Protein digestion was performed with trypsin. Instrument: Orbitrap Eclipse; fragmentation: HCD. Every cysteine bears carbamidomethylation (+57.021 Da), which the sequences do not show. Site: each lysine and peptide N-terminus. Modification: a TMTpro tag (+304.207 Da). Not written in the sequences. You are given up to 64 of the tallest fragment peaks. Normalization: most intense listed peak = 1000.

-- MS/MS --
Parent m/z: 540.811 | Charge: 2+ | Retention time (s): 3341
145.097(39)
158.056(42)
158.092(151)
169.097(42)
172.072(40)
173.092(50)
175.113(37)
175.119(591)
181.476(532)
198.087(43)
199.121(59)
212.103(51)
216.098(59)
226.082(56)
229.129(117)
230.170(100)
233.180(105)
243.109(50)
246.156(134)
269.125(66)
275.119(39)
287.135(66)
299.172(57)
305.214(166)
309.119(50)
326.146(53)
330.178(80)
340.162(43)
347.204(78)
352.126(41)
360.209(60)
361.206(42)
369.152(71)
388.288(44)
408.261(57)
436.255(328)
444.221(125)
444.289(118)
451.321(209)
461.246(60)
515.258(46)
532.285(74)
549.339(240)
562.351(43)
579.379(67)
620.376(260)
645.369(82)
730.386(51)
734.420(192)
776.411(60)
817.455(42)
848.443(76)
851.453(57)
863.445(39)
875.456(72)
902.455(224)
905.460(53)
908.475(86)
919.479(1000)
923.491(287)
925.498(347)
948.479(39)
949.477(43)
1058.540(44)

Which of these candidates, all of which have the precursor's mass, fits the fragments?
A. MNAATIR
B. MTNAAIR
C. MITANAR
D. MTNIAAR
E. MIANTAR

Answer E: MIANTAR.

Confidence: 99%
Assigned peaks:
| m/z | ion |
|---|---|
| 175.119 | y1 |
| 436.255 | b1 |
| 620.376 | b3 |
| 549.339 | b2 |
| 734.420 | b4 |
| 305.214 | cleaved tag |
| 158.092 | y1-17 |
| 246.156 | y2 |
| 444.221 | y4-17 |
| 229.129 | y2-17 |
| 645.369 | y6 |
| 330.178 | y3-17 |
| 347.204 | y3 |
| 532.285 | y5 |
| 287.135 | ANT internal |
| 269.125 | ANT-18 internal |
| 461.246 | y4 |
| 408.261 | a1 |
| 299.172 | IAN internal |
| 515.258 | y5-17 |
| 817.455 | b5-18 |